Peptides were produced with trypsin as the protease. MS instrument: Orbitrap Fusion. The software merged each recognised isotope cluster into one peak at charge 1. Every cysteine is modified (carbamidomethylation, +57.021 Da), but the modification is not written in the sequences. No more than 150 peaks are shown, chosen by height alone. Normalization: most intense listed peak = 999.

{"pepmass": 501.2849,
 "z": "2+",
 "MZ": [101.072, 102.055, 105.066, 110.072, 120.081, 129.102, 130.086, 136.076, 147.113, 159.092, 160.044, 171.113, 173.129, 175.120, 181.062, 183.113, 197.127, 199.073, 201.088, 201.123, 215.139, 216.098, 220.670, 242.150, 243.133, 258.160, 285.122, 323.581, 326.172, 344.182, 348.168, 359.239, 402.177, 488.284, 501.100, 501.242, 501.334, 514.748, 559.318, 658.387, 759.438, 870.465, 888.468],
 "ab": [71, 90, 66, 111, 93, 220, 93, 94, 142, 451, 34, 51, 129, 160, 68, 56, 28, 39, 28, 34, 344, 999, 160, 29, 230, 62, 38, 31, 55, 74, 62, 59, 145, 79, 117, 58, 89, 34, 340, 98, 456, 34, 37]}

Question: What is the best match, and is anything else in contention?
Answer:
1. LETVAEIAR [very high, 99%]

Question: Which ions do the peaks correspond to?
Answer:
102.055,imm(E)
175.120,y1
215.139,a2
243.133,b2
326.172,b3-H2O
344.182,b3
359.239,y3
488.284,y4
559.318,y5
658.387,y6
759.438,y7
870.465,y8-H2O
888.468,y8

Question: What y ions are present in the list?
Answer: y1, y3, y4, y5, y6, y7 and y8.

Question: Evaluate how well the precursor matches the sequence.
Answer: The calculated m/z comes out at 501.2849, for an error of -0.1 ppm.